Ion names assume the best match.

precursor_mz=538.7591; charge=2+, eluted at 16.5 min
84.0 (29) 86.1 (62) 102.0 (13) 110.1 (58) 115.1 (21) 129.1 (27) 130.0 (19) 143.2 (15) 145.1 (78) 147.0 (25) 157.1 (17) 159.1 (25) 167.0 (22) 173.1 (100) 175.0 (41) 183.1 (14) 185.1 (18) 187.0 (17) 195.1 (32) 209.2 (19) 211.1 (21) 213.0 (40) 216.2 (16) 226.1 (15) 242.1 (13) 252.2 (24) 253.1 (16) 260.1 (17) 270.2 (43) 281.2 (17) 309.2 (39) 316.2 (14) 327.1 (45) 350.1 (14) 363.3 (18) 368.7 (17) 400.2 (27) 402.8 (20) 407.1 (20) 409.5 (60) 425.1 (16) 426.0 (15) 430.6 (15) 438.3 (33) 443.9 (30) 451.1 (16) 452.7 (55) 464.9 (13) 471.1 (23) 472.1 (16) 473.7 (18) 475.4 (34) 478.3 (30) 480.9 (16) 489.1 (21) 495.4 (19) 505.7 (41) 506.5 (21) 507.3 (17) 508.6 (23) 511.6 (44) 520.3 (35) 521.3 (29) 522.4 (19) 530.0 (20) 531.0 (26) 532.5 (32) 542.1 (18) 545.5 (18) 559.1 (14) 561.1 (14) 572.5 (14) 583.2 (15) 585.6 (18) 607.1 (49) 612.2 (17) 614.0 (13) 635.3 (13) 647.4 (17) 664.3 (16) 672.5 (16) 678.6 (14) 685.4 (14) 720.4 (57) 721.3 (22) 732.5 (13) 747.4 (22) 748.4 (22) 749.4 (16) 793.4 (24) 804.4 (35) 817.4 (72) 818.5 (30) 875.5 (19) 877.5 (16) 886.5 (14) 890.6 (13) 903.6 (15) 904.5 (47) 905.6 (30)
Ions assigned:
147.0 → y(1)
363.3 → y(3)
478.3 → y(4)
607.1 → y(5)
720.4 → y(6)
817.4 → y(7)
409.5 → y(7)^2+
904.5 → y(8)
452.7 → y(8)^2+
173.1 → b(2)
260.1 → b(3)
129.1 → y(1)-H2O
216.2 → y(2)-H2O
242.1 → b(3)-H2O
145.1 → a(2)
530.0 → precursor-H2O^2+
86.1 → Imm-L/I
721.3 → y(6) isotope
818.5 → y(7) isotope
905.6 → y(8) isotope
Suggested sequence: TASPLEDESK
ID confidence: 0.99
Formula: C44H73N11O20 | Monoisotopic mass: 1075.5033 Da | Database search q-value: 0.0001 | Taxon: Toxoplasma gondii | Measured neutral mass: 1075.504 Da

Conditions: In terms of species, the sample is from Toxoplasma gondii. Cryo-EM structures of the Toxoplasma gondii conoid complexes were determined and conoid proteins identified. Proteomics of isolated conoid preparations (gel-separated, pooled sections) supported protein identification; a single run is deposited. Enzyme used for proteolysis: trypsin. Instrument | Orbitrap Eclipse. The fragment scans are low resolution (about ±0.5 m/z).